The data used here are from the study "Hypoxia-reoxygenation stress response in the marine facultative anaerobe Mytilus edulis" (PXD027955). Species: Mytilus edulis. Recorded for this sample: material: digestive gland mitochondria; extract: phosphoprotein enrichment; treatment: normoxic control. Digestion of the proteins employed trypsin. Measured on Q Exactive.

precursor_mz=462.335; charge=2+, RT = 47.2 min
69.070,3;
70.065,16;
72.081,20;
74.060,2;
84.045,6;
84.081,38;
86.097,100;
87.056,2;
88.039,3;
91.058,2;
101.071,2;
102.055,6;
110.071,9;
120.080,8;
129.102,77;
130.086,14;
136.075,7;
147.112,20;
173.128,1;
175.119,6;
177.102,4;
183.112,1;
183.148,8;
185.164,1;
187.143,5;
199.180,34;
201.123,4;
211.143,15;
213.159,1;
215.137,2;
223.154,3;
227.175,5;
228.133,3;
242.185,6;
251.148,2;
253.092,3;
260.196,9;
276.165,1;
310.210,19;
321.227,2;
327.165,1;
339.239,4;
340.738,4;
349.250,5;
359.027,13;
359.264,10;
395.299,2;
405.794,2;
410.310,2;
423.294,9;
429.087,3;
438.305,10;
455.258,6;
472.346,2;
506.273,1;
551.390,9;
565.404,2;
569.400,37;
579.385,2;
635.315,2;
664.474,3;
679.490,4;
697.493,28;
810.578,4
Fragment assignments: imm(P) 70.065, imm(V) 72.081, imm(K-NH3) 84.081, imm(L/I) 86.097, y1-H2O 129.102, y1-NH3 130.086, y1 147.112, int(PI-CO) 183.148, int(IV-CO) 185.164, a2 199.180, int(PI) 211.143, int(IV) 213.159, b2 227.175, y2-H2O 242.185, y2 260.196, int(PIV) 310.210, int(IKP) 339.239, y6-NH3^2+ 340.738, y6^2+ 349.250, y3 359.264, y7^2+ 405.794, int(PIVL) 423.294, int(KPIV) 438.305, y4 472.346, b5 565.404, y5 569.400, b6 664.474, y6 697.493, y7 810.578
Candidate: LIKPIVLK
How sure: 0.99
Alternatives: none close
Modifications: none; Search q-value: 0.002; From protein: Receptor expression-enhancing protein (MEDL_48386, A0A8S3U158); Taxon: Mytilus edulis